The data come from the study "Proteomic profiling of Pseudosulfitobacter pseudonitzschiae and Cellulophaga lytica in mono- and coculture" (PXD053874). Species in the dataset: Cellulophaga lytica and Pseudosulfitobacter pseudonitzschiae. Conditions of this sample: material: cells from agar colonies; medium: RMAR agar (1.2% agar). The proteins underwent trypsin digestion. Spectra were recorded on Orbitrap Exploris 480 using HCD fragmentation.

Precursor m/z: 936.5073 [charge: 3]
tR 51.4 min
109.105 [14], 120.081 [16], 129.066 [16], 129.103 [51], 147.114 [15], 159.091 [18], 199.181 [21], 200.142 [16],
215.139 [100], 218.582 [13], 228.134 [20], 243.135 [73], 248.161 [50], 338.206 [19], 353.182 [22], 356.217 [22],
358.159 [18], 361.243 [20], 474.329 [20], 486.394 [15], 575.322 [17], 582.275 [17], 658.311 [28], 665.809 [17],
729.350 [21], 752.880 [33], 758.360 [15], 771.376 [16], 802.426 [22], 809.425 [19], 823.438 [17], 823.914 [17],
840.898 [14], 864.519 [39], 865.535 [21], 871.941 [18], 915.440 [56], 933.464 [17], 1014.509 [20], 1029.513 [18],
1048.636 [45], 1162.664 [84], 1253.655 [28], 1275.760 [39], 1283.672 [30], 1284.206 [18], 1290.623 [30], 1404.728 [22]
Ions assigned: 147.114 y1 | 248.161 y2 | 361.243 y3 | 474.329 y4 | 864.519 y7 | 1048.636 y9 | 1162.664 y10 | 1275.760 y11 | 243.135 b2 | 356.217 b3 | 1029.513 b18²⁺ | 129.103 y1-H2O | 338.206 b3-H2O | 582.275 b5-H2O | 729.350 b6-H2O | 665.809 b11-H2O²⁺ | 758.360 b13-NH3²⁺ | 871.941 b15-NH3²⁺ | 215.139 a2 | 228.134 int. LN | 358.159 int. LED | 120.081 F immonium
Call: EILEDFKDDKDALLNLANIYLITK
Match confidence: fairly high, 90%
Mass error: -0.1 ppm | Explained intensity: 57% | Bonds covered: 11 of 23 | Protein's organism: Cellulophaga lytica | Observed mass: 2806.500 Da